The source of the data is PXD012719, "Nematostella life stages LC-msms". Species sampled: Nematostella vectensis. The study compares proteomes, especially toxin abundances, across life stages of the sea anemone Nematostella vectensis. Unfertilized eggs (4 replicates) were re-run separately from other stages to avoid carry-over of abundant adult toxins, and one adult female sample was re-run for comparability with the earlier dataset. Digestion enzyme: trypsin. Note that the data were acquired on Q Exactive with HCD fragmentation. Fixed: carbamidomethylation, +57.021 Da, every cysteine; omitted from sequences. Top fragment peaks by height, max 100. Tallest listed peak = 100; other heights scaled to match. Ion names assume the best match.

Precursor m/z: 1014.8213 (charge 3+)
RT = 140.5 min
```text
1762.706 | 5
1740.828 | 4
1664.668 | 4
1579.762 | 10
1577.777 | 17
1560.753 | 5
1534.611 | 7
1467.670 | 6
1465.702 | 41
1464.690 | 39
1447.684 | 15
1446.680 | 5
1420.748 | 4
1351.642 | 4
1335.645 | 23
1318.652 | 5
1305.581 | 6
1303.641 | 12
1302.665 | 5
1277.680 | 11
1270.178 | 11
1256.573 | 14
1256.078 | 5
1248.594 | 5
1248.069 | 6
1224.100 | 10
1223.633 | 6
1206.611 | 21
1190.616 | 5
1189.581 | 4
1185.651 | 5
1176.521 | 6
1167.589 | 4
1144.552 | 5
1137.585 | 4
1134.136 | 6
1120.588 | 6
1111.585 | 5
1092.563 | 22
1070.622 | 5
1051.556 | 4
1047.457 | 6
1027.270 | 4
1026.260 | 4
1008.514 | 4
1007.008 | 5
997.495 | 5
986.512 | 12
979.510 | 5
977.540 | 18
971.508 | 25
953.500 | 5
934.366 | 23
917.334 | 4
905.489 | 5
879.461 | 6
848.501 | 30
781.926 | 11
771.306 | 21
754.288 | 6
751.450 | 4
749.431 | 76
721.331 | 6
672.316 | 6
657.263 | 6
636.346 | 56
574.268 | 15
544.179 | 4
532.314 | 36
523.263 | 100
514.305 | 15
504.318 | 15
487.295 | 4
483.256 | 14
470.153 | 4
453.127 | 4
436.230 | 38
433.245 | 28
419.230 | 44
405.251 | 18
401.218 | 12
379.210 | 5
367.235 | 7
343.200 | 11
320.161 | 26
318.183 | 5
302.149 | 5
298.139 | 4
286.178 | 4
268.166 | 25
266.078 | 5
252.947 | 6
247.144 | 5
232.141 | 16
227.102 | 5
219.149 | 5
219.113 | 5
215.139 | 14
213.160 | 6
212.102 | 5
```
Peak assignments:
| m/z | ion |
|---|---|
| 232.14 | y2 +GR |
| 379.21 | y3 +F |
| 436.23 | y4 +G |
| 523.26 | y5 +S |
| 636.35 | y6 +I |
| 749.43 | y7 +L |
| 848.50 | y8 +V |
| 977.54 | y9 +E |
| 1092.56 | y10 +D |
| 1206.61 | y11 +N |
| 1335.65 | y12 +E |
| 1464.69 | y13 +E |
| 1577.78 | y14 +I |
| 1740.83 | y15 +Y |
| 1256.08 | y22^2+ |
| 215.14 | b2 +IT |
| 286.18 | b3 +A |
| 433.25 | b4 +F |
| 532.31 | b5 +V |
| 1189.58 | y11-NH3 |
| 1446.68 | y13-H2O |
| 268.17 | b3-H2O |
| 514.31 | b5-H2O |
| 1447.68 | b13-H2O |
| 1560.75 | b14-H2O |
| 405.25 | a4 |
| 504.32 | a5 |
| 212.10 | int. PN |
| 213.16 | int. VL |
| 219.11 | int. AF |
| 219.15 | int. FV-CO |
| 247.14 | int. FV |
| 302.15 | int. TAF-H2O |
| 318.18 | int. AFV |
| 320.16 | int. TAF |
| 419.23 | int. TAFV |
| 544.18 | int. PNDGC |
| 657.26 | int. PNDGCL |
| 1256.57 | y22^2+ isotope |
| 1465.70 | y13 isotope |
Proposed peptide: ITAFVPNDGCLNYIEENDEVLISGFGR - 99%
Monoisotopic mass: 3041.4441 Da
Intensity explained: 66%
Source protein: Small ribosomal subunit protein uS12 (NEMVEDRAFT_v1g177191, A7RFJ1)
Residues: 81-107
Protein's organism: Nematostella vectensis
Neutral mass: 3041.442 Da
Order not fixed by the main ion series: I1-T2, P6-N12, G26-R27